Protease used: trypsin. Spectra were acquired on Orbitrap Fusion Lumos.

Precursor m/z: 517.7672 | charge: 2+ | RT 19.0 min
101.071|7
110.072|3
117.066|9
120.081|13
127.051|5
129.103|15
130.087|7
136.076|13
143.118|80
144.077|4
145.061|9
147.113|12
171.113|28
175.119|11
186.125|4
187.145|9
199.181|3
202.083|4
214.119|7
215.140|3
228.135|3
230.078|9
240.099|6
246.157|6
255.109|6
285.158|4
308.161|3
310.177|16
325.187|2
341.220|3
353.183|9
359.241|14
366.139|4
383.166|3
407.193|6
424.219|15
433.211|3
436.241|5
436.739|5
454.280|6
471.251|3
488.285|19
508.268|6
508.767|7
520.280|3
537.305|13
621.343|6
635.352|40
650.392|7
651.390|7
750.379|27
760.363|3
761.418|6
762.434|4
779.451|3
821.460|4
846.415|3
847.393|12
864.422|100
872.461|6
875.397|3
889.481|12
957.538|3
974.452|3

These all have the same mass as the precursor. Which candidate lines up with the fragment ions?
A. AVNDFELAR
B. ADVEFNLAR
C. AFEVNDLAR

Answer: A

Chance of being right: 0.99
Peak labels:
175.119 → y_1
246.157 → y_2
359.241 → y_3
488.285 → y_4
635.352 → y_5
750.379 → y_6
864.422 → y_7
171.113 → b_2
285.158 → b_3
846.415 → y_7-H2O
847.393 → y_7-NH3
143.118 → a_2
508.767 → p-H2O^2
186.125 → int(VN-CO)
202.083 → int(ND-CO)
214.119 → int(VN)
230.078 → int(ND)
120.081 → Imm-F